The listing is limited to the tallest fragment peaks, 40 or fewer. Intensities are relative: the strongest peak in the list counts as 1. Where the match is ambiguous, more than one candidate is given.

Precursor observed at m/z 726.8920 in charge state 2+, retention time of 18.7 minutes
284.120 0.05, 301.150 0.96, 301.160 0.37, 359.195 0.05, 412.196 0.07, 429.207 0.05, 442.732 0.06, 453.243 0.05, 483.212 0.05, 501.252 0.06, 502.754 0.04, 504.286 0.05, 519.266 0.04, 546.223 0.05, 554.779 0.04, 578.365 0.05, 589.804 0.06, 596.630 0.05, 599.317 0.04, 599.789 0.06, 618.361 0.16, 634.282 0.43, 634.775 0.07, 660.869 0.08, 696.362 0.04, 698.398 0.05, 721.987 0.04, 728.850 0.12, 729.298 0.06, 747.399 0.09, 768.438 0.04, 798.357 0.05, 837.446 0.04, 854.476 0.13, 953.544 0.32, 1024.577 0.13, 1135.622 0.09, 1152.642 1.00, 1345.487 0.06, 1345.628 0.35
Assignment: LAAEGK[+57.0215]AGVVAQPAN
Confidence: 35%
Explained peaks:
284.120 0.05 "?", 301.150 0.96 "y3", 301.160 0.37 "?", 359.195 0.05 "?", 412.196 0.07 "?", 429.207 0.05 "y4", 442.732 0.06 "?", 453.243 0.05 "?", 483.212 0.05 "?", 501.252 0.06 "?", 502.754 0.04 "?", 504.286 0.05 "b11-NH3^2", 519.266 0.04 "?", 546.223 0.05 "?", 554.779 0.04 "?", 578.365 0.05 "?", 589.804 0.06 "?", 596.630 0.05 "?", 599.317 0.04 "y6", 599.789 0.06 "?", 618.361 0.16 "?", 634.282 0.43 "?", 634.775 0.07 "?", 660.869 0.08 "b14^2", 696.362 0.04 "?", 698.398 0.05 "?", 721.987 0.04 "?", 728.850 0.12 "?", 729.298 0.06 "?", 747.399 0.09 "?", 768.438 0.04 "?", 798.357 0.05 "?", 837.446 0.04 "b9-NH3", 854.476 0.13 "b9", 953.544 0.32 "b10", 1024.577 0.13 "b11", 1135.622 0.09 "b12-NH3", 1152.642 1.00 "b12", 1345.487 0.06 "?", 1345.628 0.35 "?"

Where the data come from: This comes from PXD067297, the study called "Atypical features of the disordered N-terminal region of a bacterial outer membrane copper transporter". The sample was prepared from Caulobacter vibrioides NA1000. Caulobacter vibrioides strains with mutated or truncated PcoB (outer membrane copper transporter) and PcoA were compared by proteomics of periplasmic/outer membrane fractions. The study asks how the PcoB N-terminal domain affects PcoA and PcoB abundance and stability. The sample: strain: NA1000; medium: PYE. Proteins were cut into peptides with trypsin. Mass spectrometer used: timsTOF Pro.